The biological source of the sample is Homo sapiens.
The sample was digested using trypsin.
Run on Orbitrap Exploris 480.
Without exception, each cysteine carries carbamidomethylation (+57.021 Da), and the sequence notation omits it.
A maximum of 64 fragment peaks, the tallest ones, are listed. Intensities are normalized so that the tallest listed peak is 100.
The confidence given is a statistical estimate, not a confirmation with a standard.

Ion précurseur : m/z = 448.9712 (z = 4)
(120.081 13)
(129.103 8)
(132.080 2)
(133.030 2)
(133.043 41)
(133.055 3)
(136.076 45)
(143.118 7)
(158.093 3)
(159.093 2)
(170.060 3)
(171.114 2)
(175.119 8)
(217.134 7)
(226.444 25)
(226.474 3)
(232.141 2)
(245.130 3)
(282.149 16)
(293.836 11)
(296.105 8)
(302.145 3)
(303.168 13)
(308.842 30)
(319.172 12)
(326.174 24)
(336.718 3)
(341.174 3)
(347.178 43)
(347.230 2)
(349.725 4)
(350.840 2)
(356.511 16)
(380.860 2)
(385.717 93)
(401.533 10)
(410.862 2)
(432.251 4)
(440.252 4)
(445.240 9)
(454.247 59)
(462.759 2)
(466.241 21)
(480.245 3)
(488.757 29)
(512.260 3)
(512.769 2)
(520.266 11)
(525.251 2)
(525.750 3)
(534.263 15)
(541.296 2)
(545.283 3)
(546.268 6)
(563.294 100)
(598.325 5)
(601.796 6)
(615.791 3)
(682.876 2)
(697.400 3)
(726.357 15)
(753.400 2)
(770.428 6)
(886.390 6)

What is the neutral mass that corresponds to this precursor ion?
1791.856 Da; that is (m/z − 1.00728) times 4.

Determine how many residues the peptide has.
It contains 15 residues.

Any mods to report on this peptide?
None to report.

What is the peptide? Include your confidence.
1) RRGVVSDHCYPFSGR, very high, 99%

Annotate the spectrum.
m/z 120.081: immonium F
m/z 133.043: immonium C(cam)
m/z 136.076: immonium Y
m/z 158.093: y1-NH3+
m/z 175.119: y1+
m/z 217.134: int PF-CO
m/z 232.141: y2+
m/z 245.130: int PF
m/z 282.149: y5++
m/z 302.145: y3-NH3+
m/z 303.168: b8+++
m/z 319.172: y3+
m/z 356.511: b9+++
m/z 385.717: b7++
m/z 410.862: b10+++
m/z 445.240: b8-H2O++
m/z 454.247: b8++
m/z 466.241: y4+
m/z 525.251: b9-H2O++
m/z 525.750: b9-NH3++
m/z 534.263: b9++
m/z 545.283: y5-H2O+
m/z 546.268: y14+++
m/z 563.294: y5+
m/z 615.791: b10++
m/z 726.357: y6+
m/z 753.400: b7-NH3+
m/z 770.428: b7+
m/z 886.390: y7+